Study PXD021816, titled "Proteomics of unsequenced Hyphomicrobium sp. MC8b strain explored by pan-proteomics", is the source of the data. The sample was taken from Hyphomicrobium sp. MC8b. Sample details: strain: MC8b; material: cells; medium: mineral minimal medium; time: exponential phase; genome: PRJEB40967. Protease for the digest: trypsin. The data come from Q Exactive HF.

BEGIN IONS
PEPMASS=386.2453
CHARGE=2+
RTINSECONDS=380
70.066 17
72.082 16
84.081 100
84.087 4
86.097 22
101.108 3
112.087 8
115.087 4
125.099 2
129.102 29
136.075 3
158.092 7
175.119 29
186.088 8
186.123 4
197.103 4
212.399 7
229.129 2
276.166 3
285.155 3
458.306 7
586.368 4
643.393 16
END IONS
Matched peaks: y1 +R 175.119; y4 +VLA 458.306; y5 +Q 586.368; y6 +G 643.393; b2 +KG 186.123; y1-NH3 158.092; y2-NH3 229.129; a1 101.108; int(GQV) 285.155; imm. V 72.082; imm. K-NH3 84.081; imm. L/I 86.097; imm. R-NH3 112.087
Likeliest peptide: KGQVLAR
Match probability: 0.98
PTMs: none; Precursor mass error: -0.3 ppm; Explained intensity: 73%; Bonds covered: 4 of 6; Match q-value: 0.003; Precursor neutral mass: 770.476 Da; Residues whose order the peaks leave open: V4-A6